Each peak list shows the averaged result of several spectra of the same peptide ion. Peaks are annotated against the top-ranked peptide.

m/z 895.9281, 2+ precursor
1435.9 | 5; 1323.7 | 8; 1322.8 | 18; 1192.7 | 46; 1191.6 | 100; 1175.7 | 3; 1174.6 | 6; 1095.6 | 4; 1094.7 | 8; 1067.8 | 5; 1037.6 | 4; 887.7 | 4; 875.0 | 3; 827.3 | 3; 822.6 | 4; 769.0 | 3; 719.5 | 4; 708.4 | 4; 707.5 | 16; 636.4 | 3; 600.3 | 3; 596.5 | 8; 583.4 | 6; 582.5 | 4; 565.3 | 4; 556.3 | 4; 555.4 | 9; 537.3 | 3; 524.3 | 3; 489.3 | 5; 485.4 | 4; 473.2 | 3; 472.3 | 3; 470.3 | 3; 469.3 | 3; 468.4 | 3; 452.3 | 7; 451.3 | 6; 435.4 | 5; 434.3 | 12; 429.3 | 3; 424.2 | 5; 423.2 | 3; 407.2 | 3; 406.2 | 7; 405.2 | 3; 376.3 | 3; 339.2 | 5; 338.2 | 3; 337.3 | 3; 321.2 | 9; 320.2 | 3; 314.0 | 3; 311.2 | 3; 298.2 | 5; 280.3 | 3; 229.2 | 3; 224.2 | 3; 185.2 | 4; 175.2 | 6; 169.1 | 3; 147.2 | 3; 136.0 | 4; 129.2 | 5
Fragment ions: 1191.6 [y(12)+] | 1192.7 [y(12)+ isotope] | 1322.8 [y(13)+] | 707.5 [y(6)+] | 1323.7 [y(13)+ isotope] | 1094.7 [y(11)+] | 596.5 [y(12)++] | 452.3 [b(5)-NH3+] | 583.4 [b(6)-NH3+] | 451.3 [b(5)-H2O+] | 1174.6 [y(12)-NH3+] | 175.2 [y(1)+] | 1435.9 [y(14)+] | 339.2 [b(4)-NH3+] | 1037.6 [y(10)+] | 582.5 [b(6)-H2O+] | 1095.6 [y(11)+ isotope] | 708.4 [y(6)+ isotope] | 822.6 [y(7)+] | 338.2 [b(4)-H2O+] | 636.4 [y(5)+] | 600.3 [b(6)+] | 1175.7 [y(12)-NH3+ isotope]
Sequence: NGPSLMPGGSADAYANIR [0.99]
Modified residues: none; Formula: C75H119N23O26S; Bond coverage: 9 of 17

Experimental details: The sample was sourced from Zea mays. Acquired with HCD fragmentation. Fragment m/z values are accurate only to about 0.5.